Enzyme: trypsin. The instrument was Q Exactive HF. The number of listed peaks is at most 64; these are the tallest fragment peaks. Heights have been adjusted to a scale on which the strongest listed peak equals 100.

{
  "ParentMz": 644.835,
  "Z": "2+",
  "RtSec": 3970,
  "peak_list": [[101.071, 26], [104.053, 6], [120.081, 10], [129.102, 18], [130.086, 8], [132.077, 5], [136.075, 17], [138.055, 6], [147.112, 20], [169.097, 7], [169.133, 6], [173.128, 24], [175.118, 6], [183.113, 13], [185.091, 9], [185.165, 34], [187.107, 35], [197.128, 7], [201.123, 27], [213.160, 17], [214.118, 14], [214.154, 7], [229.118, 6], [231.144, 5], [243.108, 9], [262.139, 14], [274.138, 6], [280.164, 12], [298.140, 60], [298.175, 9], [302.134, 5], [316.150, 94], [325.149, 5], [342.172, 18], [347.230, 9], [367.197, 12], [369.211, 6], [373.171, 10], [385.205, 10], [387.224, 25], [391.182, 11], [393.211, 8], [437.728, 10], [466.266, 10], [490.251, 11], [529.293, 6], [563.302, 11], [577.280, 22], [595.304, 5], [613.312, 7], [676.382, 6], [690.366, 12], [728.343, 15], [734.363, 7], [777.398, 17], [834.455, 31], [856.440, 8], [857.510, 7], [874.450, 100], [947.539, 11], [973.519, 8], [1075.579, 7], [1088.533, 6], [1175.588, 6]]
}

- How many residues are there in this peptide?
  A total of 12 residues.

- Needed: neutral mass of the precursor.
  1287.655 Da = 2 × (m/z − 1.00728).

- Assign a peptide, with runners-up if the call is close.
  LSDVPSLSVEDK (firm)

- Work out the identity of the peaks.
  147.11 -> y1, 262.14 -> y2, 391.18 -> y3, 490.25 -> y4, 577.28 -> y5, 690.37 -> y6, 777.40 -> y7, 874.45 -> y8, 437.73 -> y8²⁺, 973.52 -> y9, 201.12 -> b2, 316.15 -> b3, 129.10 -> y1-H2O, 130.09 -> y1-NH3, 373.17 -> y3-H2O, 856.44 -> y8-H2O, 183.11 -> b2-H2O, 298.14 -> b3-H2O, 173.13 -> a2, 169.10 -> SV-H2O internal, 169.13 -> VP-CO internal, 185.09 -> PS internal, 187.11 -> SV internal, 197.13 -> VP internal, 229.12 -> VE internal, 280.16 -> PSL-H2O internal, 298.18 -> PSL internal, 302.13 -> SDV internal, 385.21 -> PSLS internal, 387.22 -> SLSV internal, 613.31 -> PSLSVE internal

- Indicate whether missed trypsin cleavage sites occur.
  None present.

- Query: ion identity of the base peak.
  The ion at m/z 874.450 is y8, corresponding to the last 8 residues (PSLSVEDK), charge 1+.